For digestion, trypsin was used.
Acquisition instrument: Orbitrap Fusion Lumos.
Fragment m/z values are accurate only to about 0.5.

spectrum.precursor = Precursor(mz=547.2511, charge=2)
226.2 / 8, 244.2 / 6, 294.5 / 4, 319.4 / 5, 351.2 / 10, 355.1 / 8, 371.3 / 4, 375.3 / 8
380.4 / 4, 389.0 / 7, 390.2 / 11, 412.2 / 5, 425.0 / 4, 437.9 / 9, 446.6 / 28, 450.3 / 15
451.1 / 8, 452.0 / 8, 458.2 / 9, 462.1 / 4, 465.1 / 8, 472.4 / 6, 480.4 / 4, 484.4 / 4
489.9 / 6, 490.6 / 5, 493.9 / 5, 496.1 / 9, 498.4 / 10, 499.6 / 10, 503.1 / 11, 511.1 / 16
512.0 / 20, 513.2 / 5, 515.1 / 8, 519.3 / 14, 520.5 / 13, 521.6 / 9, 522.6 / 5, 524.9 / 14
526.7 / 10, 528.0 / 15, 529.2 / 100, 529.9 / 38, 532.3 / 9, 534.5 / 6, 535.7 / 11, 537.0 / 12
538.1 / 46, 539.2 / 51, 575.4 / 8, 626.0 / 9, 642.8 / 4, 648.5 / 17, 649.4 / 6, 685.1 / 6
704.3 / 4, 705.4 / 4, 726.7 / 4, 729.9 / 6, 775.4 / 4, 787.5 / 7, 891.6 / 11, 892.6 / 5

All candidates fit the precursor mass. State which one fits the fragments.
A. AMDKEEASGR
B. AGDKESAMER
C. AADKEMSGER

A, i.e. AMDKEEASGR. Counting the matched b and y ions gives 11 for A, 3 for B and 3 for C.

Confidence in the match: firm
Fragment matches: 319.4 y3 +SGR, 390.2 y4 +A, 519.3 y5 +E, 648.5 y6 +E, 891.6 y8 +DK, 512.0 y9++ +M, 575.4 b5, 704.3 b6 +E, 775.4 b7 +A, 446.6 y8++ or b4, 538.1 parent-H2O++, 539.2 parent-NH3++, 649.4 y6 M+1, 892.6 y8 M+1